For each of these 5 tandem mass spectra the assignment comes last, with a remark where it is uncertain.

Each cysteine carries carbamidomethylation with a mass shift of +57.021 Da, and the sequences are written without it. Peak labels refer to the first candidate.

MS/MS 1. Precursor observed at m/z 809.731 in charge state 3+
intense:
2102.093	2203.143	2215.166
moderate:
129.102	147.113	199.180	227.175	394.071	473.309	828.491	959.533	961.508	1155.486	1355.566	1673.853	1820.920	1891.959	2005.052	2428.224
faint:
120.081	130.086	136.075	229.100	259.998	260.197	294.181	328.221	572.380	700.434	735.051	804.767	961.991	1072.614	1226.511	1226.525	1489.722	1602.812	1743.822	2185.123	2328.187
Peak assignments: nothing assigned
Likeliest peptide: none found
Measured neutral mass: 2426.171 Da

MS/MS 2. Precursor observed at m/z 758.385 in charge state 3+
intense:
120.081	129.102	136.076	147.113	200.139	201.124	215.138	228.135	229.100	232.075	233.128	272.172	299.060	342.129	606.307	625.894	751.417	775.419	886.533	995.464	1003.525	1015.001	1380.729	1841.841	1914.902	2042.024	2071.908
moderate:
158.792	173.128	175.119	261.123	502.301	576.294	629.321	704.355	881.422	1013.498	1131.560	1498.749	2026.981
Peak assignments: nothing assigned
Likeliest peptide: not identified
Measured neutral mass: 2272.133 Da

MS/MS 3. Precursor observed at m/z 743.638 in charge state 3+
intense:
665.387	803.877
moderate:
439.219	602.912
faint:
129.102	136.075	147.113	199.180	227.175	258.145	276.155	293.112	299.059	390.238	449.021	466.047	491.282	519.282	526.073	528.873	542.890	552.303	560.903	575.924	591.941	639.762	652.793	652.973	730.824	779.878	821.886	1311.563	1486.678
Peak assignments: nothing assigned
Likeliest peptide: no reliable match
Measured neutral mass: 2227.892 Da

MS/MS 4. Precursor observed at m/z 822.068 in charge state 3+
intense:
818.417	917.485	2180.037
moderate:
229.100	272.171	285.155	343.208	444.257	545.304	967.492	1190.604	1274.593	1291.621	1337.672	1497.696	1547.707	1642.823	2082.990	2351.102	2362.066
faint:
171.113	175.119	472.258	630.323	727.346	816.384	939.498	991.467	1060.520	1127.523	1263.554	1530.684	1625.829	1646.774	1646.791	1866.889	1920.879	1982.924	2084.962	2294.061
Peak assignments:
mz,ion
175.119,y1 +R
272.171,y2 +P
2351.102,y21
171.113,b2 +LG
1060.520,y9-H2O
Likeliest peptide: LGVTGLTCNRCGPGYQQSRSPR, probability 35%
Measured neutral mass: 2463.182 Da

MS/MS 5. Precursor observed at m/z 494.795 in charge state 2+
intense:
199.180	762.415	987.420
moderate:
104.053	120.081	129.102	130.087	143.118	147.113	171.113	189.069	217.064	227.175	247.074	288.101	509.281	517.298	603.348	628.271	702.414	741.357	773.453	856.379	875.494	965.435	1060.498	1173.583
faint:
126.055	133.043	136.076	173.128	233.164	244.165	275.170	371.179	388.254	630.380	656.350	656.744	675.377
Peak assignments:
mz,ion
147.113,y1 +K
275.170,y2 +Q
675.377,y6
762.415,y7 +S
875.494,y8 +L
227.175,b2 +IL
129.102,y1-H2O
130.087,y1-NH3
199.180,a2
120.081,imm F
Likeliest peptide: ILSGPFVQK, probability 90%
Molecular formula: C47H77N11O12
Calculated mass: 987.5753 Da
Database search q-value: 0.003
Measured neutral mass: 987.575 Da
Stretches of unproven order: G4-V7

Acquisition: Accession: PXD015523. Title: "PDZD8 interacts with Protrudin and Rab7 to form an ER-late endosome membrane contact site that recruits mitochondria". Sample origin: Homo sapiens. Digestion enzyme: trypsin. The instrument in this experiment was Q Exactive Plus. Peaks come from MaxQuant's processed lists, in which most multiply charged fragments are given as 1+.